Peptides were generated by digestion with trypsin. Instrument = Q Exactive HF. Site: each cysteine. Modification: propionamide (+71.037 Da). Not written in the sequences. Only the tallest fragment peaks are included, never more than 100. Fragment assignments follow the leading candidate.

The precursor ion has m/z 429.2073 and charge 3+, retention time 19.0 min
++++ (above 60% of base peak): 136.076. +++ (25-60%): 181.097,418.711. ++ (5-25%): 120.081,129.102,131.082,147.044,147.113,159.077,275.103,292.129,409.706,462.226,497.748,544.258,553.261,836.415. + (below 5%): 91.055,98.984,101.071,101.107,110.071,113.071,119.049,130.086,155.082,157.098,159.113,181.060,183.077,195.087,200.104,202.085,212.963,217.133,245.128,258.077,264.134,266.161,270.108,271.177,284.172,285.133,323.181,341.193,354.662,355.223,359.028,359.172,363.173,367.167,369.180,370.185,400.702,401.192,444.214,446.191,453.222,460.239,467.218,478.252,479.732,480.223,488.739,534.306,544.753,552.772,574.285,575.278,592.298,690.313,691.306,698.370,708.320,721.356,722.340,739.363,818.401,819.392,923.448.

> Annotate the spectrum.
ion	m/z
imm. Q	101.071
imm. K	101.107
imm. H	110.071
imm. F	120.081
y1-18	129.102
y1-17	130.086
int(AS-28)	131.082
imm. Y	136.076
y1	147.113
int(AS)	159.077
int(HG)	195.087
int(QA)	200.104
int(PF-28)	217.133
int(PF)	245.128
a2	264.134
y2-18	266.161
b2-17	275.103
y2	284.172
b2	292.129
y3-18	323.181
y3	341.193
int(PFN)	359.172
y6^2	370.185
y7^2	418.711
int(NHGH)	446.191
y8-18^2	453.222
y4-18	460.239
y8^2	462.226
y4	478.252
y9-18^2	488.739
y9^2	497.748
y10-18^2	552.772
y10-17^2	553.261
y5	592.298
int(PFNHGH)	690.313
y6-17	722.340
y6	739.363
y7-17	819.392
y7	836.415
y8	923.448

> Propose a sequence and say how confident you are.
YQASPFNHGHK, secure, 99%

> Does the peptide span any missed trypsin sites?
No, none.

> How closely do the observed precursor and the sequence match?
The computed m/z is 429.2073; the error is therefore +0.1 ppm.

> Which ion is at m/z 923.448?
For m/z 923.448, the assignment is y8: the last 8 residues (SPFNHGHK), charge 1+.

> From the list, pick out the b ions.
b2.